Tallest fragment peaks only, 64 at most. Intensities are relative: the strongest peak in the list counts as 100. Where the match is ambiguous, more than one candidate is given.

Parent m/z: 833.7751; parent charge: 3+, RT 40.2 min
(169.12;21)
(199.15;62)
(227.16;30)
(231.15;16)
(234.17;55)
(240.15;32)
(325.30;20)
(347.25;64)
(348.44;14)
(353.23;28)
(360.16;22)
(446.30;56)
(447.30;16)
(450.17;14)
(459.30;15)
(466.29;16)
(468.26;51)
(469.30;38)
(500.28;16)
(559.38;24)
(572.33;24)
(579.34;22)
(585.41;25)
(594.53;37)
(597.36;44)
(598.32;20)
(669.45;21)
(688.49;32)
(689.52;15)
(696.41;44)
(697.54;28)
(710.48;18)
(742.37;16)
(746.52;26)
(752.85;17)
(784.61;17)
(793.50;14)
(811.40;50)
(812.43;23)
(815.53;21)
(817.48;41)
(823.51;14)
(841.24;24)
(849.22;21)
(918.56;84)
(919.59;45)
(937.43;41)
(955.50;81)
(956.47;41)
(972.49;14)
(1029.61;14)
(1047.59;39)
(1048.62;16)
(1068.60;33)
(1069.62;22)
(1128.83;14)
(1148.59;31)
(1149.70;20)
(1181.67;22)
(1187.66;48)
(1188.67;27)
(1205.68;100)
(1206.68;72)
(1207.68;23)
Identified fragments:
m/z 234.17: y(2) +SK
m/z 347.25: y(3) +I
m/z 446.30: y(4) +V
m/z 559.38: y(5) +I
m/z 688.49: y(6) +E
m/z 817.48: y(7) +E
m/z 918.56: y(8) +T
m/z 1047.59: y(9) +E
m/z 1148.59: y(10) +T
m/z 1205.68: y(11) +G
m/z 227.16: b(2) +LI
m/z 466.29: b(5) +PAA
m/z 579.34: b(6) +L
m/z 823.51: b(8) +DE
m/z 1181.67: b(12)
m/z 1029.61: y(9)-H2O
m/z 199.15: a(2)
m/z 447.30: y(4) isotope
m/z 689.52: y(6) isotope
m/z 919.59: y(8) isotope
m/z 1048.62: y(9) isotope
m/z 1149.70: y(10) isotope
m/z 1206.68: y(11) isotope
Top hit: LIPAALDEVDSGIGTETEEIVISK - 0.99
Mods: none
Monoisotopic mass: 2498.3003 Da
Precursor error: +1.3 ppm
Explained intensity: 44%
Bond coverage: 15 of 23
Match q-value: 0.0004
Neutral mass: 2498.303 Da

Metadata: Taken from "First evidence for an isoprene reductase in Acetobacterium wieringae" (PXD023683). An anaerobic enrichment culture dominated by Acetobacterium wieringae (with a minor Comamonas sp.) was grown on H2/bicarbonate with or without isoprene to find proteins involved in isoprene reduction to methylbutene. Label-free comparative metaproteomics of replicate cultures from both conditions was combined with metagenome-assembled genomes. Experimental condition: organism: enrichment culture (Acetobacterium wieringae and Comamonas sp.); material: cells; medium: H2/bicarbonate minimal medium; treatment: no isoprene; time: 10 days. Enzymatic digestion was performed using trypsin. The measurements used Orbitrap Fusion Lumos as the mass spectrometer and HCD for fragmentation. Low-resolution MS/MS; allow 0.5 m/z on fragment masses.